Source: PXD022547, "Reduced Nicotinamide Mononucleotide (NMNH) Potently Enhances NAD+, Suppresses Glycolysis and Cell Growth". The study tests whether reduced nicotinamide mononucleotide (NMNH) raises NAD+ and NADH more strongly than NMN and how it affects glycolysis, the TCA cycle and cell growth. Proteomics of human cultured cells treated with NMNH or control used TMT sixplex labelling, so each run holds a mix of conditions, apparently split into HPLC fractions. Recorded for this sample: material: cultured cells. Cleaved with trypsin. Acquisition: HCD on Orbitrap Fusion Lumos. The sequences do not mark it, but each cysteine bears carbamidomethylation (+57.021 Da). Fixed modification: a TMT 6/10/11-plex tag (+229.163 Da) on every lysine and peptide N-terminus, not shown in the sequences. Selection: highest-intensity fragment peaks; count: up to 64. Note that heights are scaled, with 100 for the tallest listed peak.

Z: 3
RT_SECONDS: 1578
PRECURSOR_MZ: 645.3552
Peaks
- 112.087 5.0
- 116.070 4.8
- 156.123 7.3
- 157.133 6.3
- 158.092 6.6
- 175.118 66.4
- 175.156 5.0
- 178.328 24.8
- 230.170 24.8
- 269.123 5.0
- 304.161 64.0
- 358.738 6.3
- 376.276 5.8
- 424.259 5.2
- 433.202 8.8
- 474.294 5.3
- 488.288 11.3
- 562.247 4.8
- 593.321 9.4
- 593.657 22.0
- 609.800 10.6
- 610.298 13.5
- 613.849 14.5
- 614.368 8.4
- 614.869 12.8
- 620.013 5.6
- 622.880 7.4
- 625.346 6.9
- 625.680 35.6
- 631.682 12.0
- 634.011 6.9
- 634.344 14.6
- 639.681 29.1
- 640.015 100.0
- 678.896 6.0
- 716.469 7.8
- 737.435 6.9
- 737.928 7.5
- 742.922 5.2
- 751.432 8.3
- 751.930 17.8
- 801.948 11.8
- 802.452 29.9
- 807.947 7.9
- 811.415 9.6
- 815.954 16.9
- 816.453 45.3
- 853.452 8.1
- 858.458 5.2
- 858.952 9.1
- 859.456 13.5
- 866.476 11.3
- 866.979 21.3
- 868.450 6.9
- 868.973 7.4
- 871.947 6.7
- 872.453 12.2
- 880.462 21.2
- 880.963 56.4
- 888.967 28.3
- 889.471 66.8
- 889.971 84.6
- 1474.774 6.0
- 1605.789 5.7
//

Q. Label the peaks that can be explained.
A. [(112.087, "Imm-R-NH3"), (158.092, "y1-NH3"), (175.118, "y1"), (230.170, "tag ion"), (304.161, "y2"), (358.738, "b2²⁺"), (424.259, "b3²⁺"), (433.202, "y3"), (488.288, "b4²⁺"), (562.247, "y4"), (609.800, "y9²⁺"), (610.298, "y9²⁺+i"), (614.368, "b6-NH3²⁺"), (622.880, "b6²⁺"), (639.681, "precursor-NH3³⁺"), (716.469, "b2"), (742.922, "b8-NH3²⁺"), (751.432, "b8²⁺"), (815.954, "b9²⁺"), (880.462, "b10²⁺")]

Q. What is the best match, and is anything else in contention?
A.
1. KEMQLRQEEER - very high

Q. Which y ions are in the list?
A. y1, y2, y3, y4 and y9.

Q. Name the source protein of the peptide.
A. Splicing factor, proline- and glutamine-rich (SFPQ, P23246), residues 561 to 571.